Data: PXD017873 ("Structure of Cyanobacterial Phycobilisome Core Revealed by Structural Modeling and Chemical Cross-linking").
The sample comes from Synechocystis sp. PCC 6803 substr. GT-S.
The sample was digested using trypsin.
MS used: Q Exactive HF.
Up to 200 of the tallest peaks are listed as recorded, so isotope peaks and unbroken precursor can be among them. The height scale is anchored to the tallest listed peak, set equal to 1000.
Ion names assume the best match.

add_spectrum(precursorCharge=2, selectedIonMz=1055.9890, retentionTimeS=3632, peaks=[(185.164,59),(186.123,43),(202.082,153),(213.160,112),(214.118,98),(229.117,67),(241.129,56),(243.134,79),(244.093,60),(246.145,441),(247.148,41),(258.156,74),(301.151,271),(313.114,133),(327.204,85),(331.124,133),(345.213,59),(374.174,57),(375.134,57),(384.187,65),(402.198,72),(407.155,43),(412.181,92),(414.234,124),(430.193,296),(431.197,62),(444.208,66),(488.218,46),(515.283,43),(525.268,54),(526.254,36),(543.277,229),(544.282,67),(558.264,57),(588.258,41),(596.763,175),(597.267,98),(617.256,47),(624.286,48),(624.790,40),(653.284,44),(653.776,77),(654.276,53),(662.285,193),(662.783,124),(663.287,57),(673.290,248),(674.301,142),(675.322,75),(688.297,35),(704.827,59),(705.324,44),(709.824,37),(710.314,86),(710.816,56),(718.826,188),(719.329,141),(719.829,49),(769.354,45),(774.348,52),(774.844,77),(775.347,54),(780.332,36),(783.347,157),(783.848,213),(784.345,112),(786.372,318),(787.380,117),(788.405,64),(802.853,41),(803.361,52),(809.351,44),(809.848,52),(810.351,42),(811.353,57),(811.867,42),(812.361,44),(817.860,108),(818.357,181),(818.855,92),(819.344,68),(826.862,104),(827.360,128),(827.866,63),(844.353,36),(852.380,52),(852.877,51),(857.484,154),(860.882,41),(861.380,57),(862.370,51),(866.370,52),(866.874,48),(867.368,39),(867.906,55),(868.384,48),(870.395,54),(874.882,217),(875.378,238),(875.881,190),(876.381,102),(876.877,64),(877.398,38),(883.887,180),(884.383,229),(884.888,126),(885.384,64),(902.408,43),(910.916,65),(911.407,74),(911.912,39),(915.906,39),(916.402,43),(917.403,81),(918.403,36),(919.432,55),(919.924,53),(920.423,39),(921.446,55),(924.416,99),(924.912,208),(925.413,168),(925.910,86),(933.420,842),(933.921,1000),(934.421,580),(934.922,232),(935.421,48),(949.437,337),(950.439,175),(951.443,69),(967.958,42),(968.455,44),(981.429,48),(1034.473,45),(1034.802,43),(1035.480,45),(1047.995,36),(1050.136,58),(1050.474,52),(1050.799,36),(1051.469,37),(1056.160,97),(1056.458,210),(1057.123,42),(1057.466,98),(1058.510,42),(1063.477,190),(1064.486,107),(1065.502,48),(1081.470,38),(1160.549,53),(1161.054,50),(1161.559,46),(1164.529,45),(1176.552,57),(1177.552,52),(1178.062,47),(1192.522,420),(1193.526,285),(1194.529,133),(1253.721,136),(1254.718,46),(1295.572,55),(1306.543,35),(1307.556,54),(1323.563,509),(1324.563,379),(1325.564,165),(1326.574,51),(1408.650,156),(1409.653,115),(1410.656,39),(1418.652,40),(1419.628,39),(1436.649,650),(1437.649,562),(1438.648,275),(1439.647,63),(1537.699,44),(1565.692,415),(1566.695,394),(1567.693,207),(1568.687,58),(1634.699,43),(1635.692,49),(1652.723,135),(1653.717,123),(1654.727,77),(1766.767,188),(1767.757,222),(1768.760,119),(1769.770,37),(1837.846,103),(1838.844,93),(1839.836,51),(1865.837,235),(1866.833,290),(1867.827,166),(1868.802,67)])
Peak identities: y2 +IN at 246.15 | y3 +V at 345.21 | b2 +TR at 258.16 | b5 +EGN at 558.26 | b6 +D at 673.29 | b7 +L at 786.37 | b8 +Y at 949.44 | b9 +N at 1063.48 | b10 +E at 1192.52 | b10²⁺ at 596.76 | b11 +M at 1323.56 | b11²⁺ at 662.29 | b12 +I at 1436.65 | b12²⁺ at 718.83 | b13 +E at 1565.69 | b13²⁺ at 783.35 | b14 +S at 1652.72 | b14²⁺ at 826.86 | b15 +N at 1766.77 | b15²⁺ at 883.89 | b16 +V at 1865.84 | b16²⁺ at 933.42 | y2-NH3 at 229.12 | y3-H2O at 327.20 | b2-NH3 at 241.13 | b7-NH3 at 769.35 | b11-NH3 at 1306.54 | b11-H2O²⁺ at 653.28 | b11-NH3²⁺ at 653.78 | b12-NH3 at 1419.63 | b12-H2O²⁺ at 709.82 | b12-NH3²⁺ at 710.31 | b13-H2O²⁺ at 774.35 | b14-H2O at 1634.70 | b14-NH3 at 1635.69 | b14-H2O²⁺ at 817.86 | b14-NH3²⁺ at 818.36 | b15-H2O²⁺ at 874.88 | b16-H2O²⁺ at 924.42 | b16-NH3²⁺ at 924.91 | a8 at 921.45 | a9 at 1035.48 | a10 at 1164.53 | a11 at 1295.57 | a12 at 1408.65 | a13 at 1537.70 | a16 at 1837.85 | internal VI-CO at 185.16 | internal NV-CO at 186.12 | internal SN at 202.08 | internal VI at 213.16 | internal NV at 214.12 | internal IE at 243.13 | internal NE at 244.09 | internal SNV at 301.15 | internal ESN-H2O at 313.11 | internal ESN at 331.12 | internal EMI at 374.17 | internal NEM at 375.13 | internal YNE at 407.16 | internal SNVI at 414.23 | internal ESNV at 430.19 | internal IESN at 444.21 | internal NEMI at 488.22 | y2 M+1 at 247.15 | internal ESNV M+1 at 431.20 | b10²⁺ M+1 at 597.27 | b11-NH3²⁺ M+1 at 654.28 | b11²⁺ M+1 at 662.78 | b11²⁺ M+2 at 663.29 | b12-NH3²⁺ M+1 at 710.82 | b12²⁺ M+1 at 719.33 | b12²⁺ M+2 at 719.83 | b13-H2O²⁺ M+1 at 774.84 | b13-H2O²⁺ M+2 at 775.35 | b13²⁺ M+1 at 783.85 | b13²⁺ M+2 at 784.35 | b7 M+1 at 787.38 | b14-NH3²⁺ M+1 at 818.86 | b14²⁺ M+1 at 827.36 | b14²⁺ M+2 at 827.87 | b15-H2O²⁺ M+1 at 875.38 | b15-H2O²⁺ M+2 at 875.88 | b15-H2O²⁺ M+3 at 876.38 | b15²⁺ M+1 at 884.38 | b15²⁺ M+2 at 884.89 | b15²⁺ M+3 at 885.38 | b16-NH3²⁺ M+1 at 925.41 | b16-NH3²⁺ M+2 at 925.91 | b16²⁺ M+1 at 933.92 | b16²⁺ M+2 at 934.42 | b16²⁺ M+3 at 934.92 | b8 M+1 at 950.44 | b8 M+2 at 951.44 | b9 M+1 at 1064.49 | b10 M+1 at 1193.53 | b10 M+2 at 1194.53 | b11-NH3 M+1 at 1307.56 | b11 M+1 at 1324.56 | b11 M+2 at 1325.56 | b11 M+3 at 1326.57 | a12 M+1 at 1409.65 | a12 M+2 at 1410.66 | b12 M+1 at 1437.65 | b12 M+2 at 1438.65 | b12 M+3 at 1439.65 | b13 M+1 at 1566.70 | b13 M+2 at 1567.69 | b13 M+3 at 1568.69 | b14 M+1 at 1653.72 | b14 M+2 at 1654.73 | b15 M+1 at 1767.76 | b15 M+2 at 1768.76 | b15 M+3 at 1769.77 | a16 M+1 at 1838.84 | a16 M+2 at 1839.84 | b16 M+1 at 1866.83 | b16 M+2 at 1867.83
Peptide: TREGNDLYNEMIESNVIN
Est. probability: 99%
Monoisotopic mass: 2109.9637 Da
Matched intensity: 80%
Backbone bonds with an ion: 13 of 17
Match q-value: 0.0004
Protein: ATP synthase subunit beta (atpD, P26527)
Protein positions: 196-213
Taxon: Synechocystis sp.
Precursor neutral mass: 2109.963 Da
Peptide ends: one end was not made by the enzyme
Order taken from the database: T1-R2, E3-N5, I17-N18